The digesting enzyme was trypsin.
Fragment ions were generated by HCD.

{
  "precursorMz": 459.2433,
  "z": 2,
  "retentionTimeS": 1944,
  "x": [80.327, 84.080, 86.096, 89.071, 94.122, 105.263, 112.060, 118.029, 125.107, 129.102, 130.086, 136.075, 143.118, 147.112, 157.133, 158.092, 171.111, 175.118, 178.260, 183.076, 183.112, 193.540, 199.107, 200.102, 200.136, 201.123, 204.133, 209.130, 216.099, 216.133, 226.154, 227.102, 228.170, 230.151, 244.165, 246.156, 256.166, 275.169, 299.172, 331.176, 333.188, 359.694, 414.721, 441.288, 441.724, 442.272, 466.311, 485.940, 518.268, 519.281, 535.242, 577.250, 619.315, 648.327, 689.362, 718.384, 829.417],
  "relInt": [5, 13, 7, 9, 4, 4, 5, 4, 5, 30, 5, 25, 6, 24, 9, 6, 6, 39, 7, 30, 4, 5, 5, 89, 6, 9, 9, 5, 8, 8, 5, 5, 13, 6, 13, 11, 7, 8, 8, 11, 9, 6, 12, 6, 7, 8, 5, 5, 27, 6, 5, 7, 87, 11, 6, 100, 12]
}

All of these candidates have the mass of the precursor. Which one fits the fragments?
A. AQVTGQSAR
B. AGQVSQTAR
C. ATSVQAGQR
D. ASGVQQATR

Answer: A
Matched b and y ion counts: 9 for A, 2 for B, 1 for C and 2 for D.

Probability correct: 0.99
Assignments:
- y1-NH3, 158.09
- y1, 175.12
- b2-NH3, 183.08
- internal VT-H2O, 183.11
- b2, 200.10
- internal VT, 201.12
- internal QS, 216.10
- y2, 246.16
- b3, 299.17
- y3, 333.19
- y7++, 359.69
- y8-H2O++, 414.72
- y5, 518.27
- y6, 619.32
- y7, 718.38
- y8-NH3, 829.42